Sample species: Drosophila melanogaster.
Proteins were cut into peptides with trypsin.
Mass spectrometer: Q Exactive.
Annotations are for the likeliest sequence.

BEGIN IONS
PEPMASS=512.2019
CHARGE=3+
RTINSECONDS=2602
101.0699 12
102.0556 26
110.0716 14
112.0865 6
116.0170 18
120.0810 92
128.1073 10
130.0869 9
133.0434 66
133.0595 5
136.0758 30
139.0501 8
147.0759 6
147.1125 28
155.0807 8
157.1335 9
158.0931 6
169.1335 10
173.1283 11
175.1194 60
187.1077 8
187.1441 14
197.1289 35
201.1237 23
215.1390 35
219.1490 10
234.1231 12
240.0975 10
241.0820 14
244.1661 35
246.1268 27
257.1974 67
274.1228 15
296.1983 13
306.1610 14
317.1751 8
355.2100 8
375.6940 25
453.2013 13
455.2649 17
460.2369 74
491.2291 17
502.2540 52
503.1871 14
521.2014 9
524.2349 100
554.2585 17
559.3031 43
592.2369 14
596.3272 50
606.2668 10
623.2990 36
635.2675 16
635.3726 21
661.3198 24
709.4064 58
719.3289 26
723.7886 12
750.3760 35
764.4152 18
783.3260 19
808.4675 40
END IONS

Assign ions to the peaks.
* 524.2349 = y4
* 460.2369 = y4-CH4SO
* 133.0434 = immonium C(cam)
* 175.1194 = y1
* 559.3031 = y5-CH4SO
* 623.2990 = y5
* 719.3289 = y6-CH4SO
* 783.3260 = y6
* 592.2369 = b7
* 503.1871 = b6-H2O
* 306.1610 = y2
* 453.2013 = y3
* 606.2668 = y5-NH3
* 521.2014 = b6
* 112.0865 = immonium R-NH3
* 158.0931 = y1-NH3

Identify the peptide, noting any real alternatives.
GSM[Oxidation]SAAAC[Carbamidomethyl]C[Carbamidomethyl]VAM[Oxidation]MR (good) or GSM[Oxidation]SAAAC[Carbamidomethyl]C[Carbamidomethyl]VAMM[Oxidation]R (speculative)
The peaks do not settle the modification site.

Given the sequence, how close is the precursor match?
Calculated m/z 512.2028 implies an error of -1.8 ppm.

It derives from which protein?
Cytosol aminopeptidase (S-Lap7, Q500X4), residues 308 to 321.

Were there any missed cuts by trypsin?
No missed cleavages.

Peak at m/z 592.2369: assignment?
Peak m/z 592.2369 -> b7: the first 7 residues (GSMSAAA), charge 1+.